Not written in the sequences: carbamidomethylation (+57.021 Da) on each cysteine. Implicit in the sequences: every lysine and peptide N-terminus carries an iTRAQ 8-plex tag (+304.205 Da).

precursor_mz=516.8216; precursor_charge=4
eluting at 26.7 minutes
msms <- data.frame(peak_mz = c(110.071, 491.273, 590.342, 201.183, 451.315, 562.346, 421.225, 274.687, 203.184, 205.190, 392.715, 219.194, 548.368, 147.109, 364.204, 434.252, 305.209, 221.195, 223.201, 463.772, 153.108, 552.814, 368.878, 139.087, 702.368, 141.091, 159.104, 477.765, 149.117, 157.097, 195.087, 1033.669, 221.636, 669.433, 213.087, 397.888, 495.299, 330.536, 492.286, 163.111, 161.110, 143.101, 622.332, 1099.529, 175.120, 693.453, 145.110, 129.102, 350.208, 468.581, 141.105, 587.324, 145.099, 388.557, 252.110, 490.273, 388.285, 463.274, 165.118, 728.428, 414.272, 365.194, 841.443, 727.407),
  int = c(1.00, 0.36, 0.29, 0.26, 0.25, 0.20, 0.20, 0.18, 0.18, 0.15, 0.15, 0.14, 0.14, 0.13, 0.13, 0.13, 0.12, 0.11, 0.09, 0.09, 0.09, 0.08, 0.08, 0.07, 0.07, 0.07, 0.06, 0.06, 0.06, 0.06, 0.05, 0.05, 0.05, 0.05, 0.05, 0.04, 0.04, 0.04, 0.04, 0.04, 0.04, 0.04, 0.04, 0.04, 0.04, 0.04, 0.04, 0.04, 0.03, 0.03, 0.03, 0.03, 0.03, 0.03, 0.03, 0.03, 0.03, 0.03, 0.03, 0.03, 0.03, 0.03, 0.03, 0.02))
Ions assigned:
451.32 y1 +K
669.43 y7^2
434.25 b1 +E
491.27 b2 +G
590.34 b3 +V
727.41 b4 +H
364.20 b4^2
392.72 b5^2 +G
841.44 b6 +G
421.23 b6^2
477.77 b7^2 +I
463.27 a2
562.35 a3
129.10 int. GV-CO
157.10 int. GV
195.09 int. HG
252.11 int. HGG
365.19 int. HGGI
110.07 imm H
305.21 whole tag
Top candidate: EGVHGGIINKK (very high, 99%)
Mass error: -2.2 ppm | Matched intensity: 52% | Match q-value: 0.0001 | Precursor neutral mass: 2063.257 Da

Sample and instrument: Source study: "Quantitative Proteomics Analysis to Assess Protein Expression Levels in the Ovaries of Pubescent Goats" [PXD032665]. Sample organism: Capra hircus. Experimental condition: strain: Anhui white goat; material: ovary; itraq mix: prepubertal and pubertal ovaries. Enzyme: trypsin. The instrument was Q Exactive HF.